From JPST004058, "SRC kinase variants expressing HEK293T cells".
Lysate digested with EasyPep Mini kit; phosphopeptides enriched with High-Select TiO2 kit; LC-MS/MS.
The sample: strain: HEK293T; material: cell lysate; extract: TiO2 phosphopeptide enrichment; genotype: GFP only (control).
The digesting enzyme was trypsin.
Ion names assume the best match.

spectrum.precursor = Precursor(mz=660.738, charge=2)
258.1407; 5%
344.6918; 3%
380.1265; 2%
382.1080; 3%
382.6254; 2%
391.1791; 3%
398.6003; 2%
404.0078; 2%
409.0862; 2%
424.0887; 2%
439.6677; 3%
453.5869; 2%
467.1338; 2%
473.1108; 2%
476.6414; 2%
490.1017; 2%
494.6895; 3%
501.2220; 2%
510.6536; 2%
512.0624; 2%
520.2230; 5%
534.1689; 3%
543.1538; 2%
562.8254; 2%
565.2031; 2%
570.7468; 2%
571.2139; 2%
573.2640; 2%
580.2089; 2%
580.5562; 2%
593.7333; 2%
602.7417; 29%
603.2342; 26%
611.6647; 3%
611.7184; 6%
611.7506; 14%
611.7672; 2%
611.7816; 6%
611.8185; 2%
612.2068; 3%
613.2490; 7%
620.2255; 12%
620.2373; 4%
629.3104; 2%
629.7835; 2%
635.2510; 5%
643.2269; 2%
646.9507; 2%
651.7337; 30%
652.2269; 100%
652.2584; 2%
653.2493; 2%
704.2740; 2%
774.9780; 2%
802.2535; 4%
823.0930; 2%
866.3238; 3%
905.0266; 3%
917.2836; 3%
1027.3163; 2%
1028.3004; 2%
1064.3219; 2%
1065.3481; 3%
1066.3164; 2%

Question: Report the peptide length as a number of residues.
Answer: Residue count: 10.

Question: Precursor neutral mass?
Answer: 1319.461 Da, found by subtracting 1.00728 from the m/z and multiplying the difference by 2.

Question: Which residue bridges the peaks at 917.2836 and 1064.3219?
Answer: Gap: 147.0383 | Match: methionine (M) with oxidation | Residue mass: 147.0354

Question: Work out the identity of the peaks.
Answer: 391.1791 = y3 +DEK, 520.2230 = y4 +E, 635.2510 = y5 +D, 802.2535 = y6 +S(ph), 917.2836 = y7 +D, 1064.3219 = y8 +M(ox), 258.1407 = y2-H2O, 704.2740 = y6-H3PO4, 501.2220 = b4-H2O, 1027.3163 = b8-H2O, 1028.3004 = b8-NH3, 611.7506 = precursor-H3PO4++, 651.7337 = precursor-H2O++, 652.2269 = precursor-NH3++

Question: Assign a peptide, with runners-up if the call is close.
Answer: QKM(ox)DS(ph)DEDEK
How sure: 99%